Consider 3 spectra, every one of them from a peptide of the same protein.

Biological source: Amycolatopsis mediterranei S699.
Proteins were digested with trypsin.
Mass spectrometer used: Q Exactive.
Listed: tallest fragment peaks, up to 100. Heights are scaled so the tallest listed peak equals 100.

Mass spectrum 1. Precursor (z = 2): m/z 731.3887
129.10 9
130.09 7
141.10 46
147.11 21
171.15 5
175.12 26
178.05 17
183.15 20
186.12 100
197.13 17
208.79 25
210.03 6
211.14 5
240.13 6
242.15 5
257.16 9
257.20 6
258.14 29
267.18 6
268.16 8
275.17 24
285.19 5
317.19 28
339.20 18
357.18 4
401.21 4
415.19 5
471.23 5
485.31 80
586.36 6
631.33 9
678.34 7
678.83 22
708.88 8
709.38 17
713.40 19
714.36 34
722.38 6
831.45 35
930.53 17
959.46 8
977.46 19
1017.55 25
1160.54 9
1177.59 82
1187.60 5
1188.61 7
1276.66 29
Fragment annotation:
* 147.11 = y1 +K
* 275.17 = y2 +Q
* 485.31 = y4 +PI
* 586.36 = y5 +T
* 831.45 = y8 +TGS
* 930.53 = y9 +V
* 1017.55 = y10 +S
* 1177.59 = y11 +C(cam)
* 1276.66 = y12 +V
* 186.12 = b1 +(cam)-K
* 285.19 = b2 +V
* 631.33 = b5 +C(cam)SV
* 977.46 = b9
* 1187.60 = b11 +PI
* 129.10 = y1-H2O
* 130.09 = y1-NH3
* 257.16 = y2-H2O
* 258.14 = y2-NH3
* 713.40 = y7-NH3
* 1160.54 = y11-NH3
* 267.18 = b2-H2O
* 268.16 = b2-NH3
* 714.36 = b6-H2O
* 959.46 = b9-H2O
* 257.20 = a2
* 722.38 = precursor-H2O²⁺
* 183.15 = internal PI-CO
* 211.14 = internal PI
* 242.15 = internal IQ
* 339.20 = internal PIQ
* 1188.61 = b11 13C
Assignment: (cam)-KVC(cam)SVTGSTPIQK - probable

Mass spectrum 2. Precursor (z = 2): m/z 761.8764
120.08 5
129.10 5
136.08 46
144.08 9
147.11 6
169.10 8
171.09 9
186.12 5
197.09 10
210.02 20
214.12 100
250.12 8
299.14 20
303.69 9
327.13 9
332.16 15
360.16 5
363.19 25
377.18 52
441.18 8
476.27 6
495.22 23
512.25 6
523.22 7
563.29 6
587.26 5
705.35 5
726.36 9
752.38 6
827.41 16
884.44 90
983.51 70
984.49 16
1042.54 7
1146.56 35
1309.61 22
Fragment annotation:
* 147.11 = y1 +K
* 363.19 = y3 +TD
* 476.27 = y4 +I
* 563.29 = y5 +S
* 726.36 = y6 +Y
* 827.41 = y7 +T
* 884.44 = y8 +G
* 983.51 = y9 +V
* 1146.56 = y10 +Y
* 1309.61 = y11 +Y
* 214.12 = b2 +VN
* 377.18 = b3 +Y
* 129.10 = y1-H2O
* 197.09 = b2-NH3
* 360.16 = b3-NH3
* 523.22 = b4-NH3
* 186.12 = a2
* 299.14 = internal YY-CO
* 327.13 = internal YY
* 441.18 = internal NYY
* 136.08 = imm Y
Assignment: VNYYVGTYSITDK - secure

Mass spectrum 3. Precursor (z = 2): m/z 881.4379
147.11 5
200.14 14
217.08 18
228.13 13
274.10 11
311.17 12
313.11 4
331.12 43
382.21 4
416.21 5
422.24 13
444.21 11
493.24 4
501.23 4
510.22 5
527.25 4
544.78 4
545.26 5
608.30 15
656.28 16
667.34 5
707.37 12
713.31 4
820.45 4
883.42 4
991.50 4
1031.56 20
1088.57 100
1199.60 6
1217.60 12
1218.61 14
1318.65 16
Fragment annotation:
* 147.11 = y1 +K
* 422.24 = y3 +FQ
* 608.30 = y4 +E(cam)
* 707.37 = y5 +V
* 820.45 = y6 +I
* 1088.57 = y9 +PGN
* 544.78 = y9²⁺
* 1217.60 = y10 +E
* 1318.65 = y11 +T
* 217.08 = b2 +SE
* 331.12 = b3 +N
* 444.21 = b4 +L
* 545.26 = b5 +T
* 1199.60 = y10-H2O
* 313.11 = b3-H2O
* 527.25 = b5-H2O
* 656.28 = b6-H2O
* 416.21 = a4
* 200.14 = internal NL-CO
* 228.13 = internal NL
* 382.21 = internal PGNI
* 667.34 = internal PGNIVE(cam)
* 1218.61 = y10 13C
Assignment: SENLTEPGNIVE(cam)FQK - probable

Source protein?
ABC transporter substrate-binding protein (RAM_12015, A0A9R0NUI9).

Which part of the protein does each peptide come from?
VNYYVGTYSITDK (133-145), KVCSVTGSTPIQK (182-194), SENLTEPGNIVEFQK (197-211).

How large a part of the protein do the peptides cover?
41 of 308 residues; coverage 13%.